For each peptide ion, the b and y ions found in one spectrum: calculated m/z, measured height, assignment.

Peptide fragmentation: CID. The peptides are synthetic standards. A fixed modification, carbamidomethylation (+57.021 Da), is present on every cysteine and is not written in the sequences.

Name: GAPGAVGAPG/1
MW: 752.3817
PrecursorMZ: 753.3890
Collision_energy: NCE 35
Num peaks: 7
354.177 2 b5
400.219 2 y5
453.246 11 b6
510.267 5 b7
581.304 100 b8
625.330 27 y8
678.357 6 b9

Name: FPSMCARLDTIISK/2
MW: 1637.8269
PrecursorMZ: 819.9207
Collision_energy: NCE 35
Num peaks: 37
234.145 8 y2
245.128 2 b2
332.160 3 b3
347.229 36 y3
395.239 2 y7++
425.689 3 b7++
460.313 8 y4
463.201 3 b4
473.290 1 y8++
482.231 2 b8++
508.809 4 y9++
539.744 5 b9++
561.361 70 y5
588.824 3 y10++
590.268 20 b10++
623.232 10 b5
646.810 33 b11++
654.344 13 y11++
676.388 15 y6
694.269 8 b6
697.860 35 y12++
703.352 26 b12++
746.868 59 b13++
789.472 21 y7
850.370 9 b7
945.573 6 y8
963.454 9 b8
1016.610 7 y9
1078.481 100 b9
1176.641 10 y10
1179.529 20 b10
1292.613 63 b11
1307.681 6 y11
1394.713 12 y12
1405.697 84 b12
1491.766 1 y13
1492.729 18 b13

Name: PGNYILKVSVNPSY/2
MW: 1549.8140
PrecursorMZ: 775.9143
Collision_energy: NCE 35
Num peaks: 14
366.166 5 y3
480.209 2 y4
545.272 1 b5
641.856 2 y11++
658.356 2 b6
666.309 100 y6
685.377 5 b13++
885.519 96 b8
893.473 3 y8
972.551 2 b9
1006.557 4 y9
1071.620 3 b10
1119.641 2 y10
1185.663 9 b11

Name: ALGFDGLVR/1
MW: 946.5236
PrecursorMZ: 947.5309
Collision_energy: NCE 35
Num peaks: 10
387.271 1 y3
444.293 100 y4
504.245 2 b5
559.320 2 y5
561.267 2 b6
674.351 5 b7
706.388 2 y6
763.410 8 y7
773.419 4 b8
876.494 5 y8

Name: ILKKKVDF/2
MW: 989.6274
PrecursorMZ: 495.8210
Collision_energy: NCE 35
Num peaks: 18
166.086 4 y1
227.175 9 b2
242.186 3 b4++
281.113 10 y2
355.270 3 b3
355.768 6 b6++
380.182 1 y3
382.737 45 y6++
413.281 100 b7++
439.279 47 y7++
483.365 13 b4
508.277 9 y4
611.460 5 b5
636.372 43 y5
710.529 10 b6
764.466 56 y6
825.556 5 b7
877.551 5 y7

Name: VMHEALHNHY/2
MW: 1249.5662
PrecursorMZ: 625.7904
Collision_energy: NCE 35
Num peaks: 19
319.140 8 y2
368.175 11 b3
377.685 3 y6++
433.183 9 y3
466.724 2 b8++
497.218 11 b4
510.736 100 y8++
535.253 62 b9++
568.255 11 b5
570.242 13 y4
576.256 15 y9++
681.339 14 b6
683.326 10 y5
754.363 18 y6
818.398 10 b7
883.406 16 y7
932.441 8 b8
1020.465 8 y8
1069.500 2 b9